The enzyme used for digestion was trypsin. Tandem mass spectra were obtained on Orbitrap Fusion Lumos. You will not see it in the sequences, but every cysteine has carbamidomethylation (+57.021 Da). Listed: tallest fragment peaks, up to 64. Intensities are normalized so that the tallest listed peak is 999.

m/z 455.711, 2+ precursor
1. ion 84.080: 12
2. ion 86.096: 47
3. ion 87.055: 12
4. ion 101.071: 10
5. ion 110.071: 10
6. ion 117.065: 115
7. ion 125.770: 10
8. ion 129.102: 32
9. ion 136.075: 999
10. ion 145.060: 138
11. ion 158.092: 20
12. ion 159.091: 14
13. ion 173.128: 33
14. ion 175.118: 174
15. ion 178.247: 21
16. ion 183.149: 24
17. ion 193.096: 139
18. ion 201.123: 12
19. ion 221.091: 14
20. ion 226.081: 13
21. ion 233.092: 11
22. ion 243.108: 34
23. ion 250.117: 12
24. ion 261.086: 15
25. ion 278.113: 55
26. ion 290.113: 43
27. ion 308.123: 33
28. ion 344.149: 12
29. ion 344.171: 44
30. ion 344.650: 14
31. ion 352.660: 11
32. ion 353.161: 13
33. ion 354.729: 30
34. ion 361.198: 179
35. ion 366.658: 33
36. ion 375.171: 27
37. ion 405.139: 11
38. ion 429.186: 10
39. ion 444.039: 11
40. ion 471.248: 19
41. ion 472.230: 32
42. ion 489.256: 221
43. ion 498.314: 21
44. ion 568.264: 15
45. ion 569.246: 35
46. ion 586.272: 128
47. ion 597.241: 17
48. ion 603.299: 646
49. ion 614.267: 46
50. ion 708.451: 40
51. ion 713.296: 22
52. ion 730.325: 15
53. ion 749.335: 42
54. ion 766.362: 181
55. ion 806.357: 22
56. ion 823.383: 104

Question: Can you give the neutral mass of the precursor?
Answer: Multiplying (m/z − 1.00728) by 2 gives a neutral mass of 909.407 Da.

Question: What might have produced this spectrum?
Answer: SGYNQWR (confidence 0.99)

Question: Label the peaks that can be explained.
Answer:
mz,ion
87.055,immonium N
101.071,immonium Q
117.065,a2
136.075,immonium Y
145.060,b2
158.092,y1-NH3
159.091,immonium W
175.118,y1
193.096,internal GY-CO
221.091,internal GY
243.108,internal NQ
250.117,internal YN-CO
278.113,internal YN
290.113,b3-H2O
308.123,b3
344.171,y2-NH3
361.198,y2
375.171,y5-NH3^2+
405.139,b4-NH3
429.186,internal NQW
471.248,y3-H2O
472.230,y3-NH3
489.256,y3
586.272,y4-NH3
603.299,y4
749.335,y5-NH3
766.362,y5
806.357,y6-NH3
823.383,y6

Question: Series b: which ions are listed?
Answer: b2 and b3.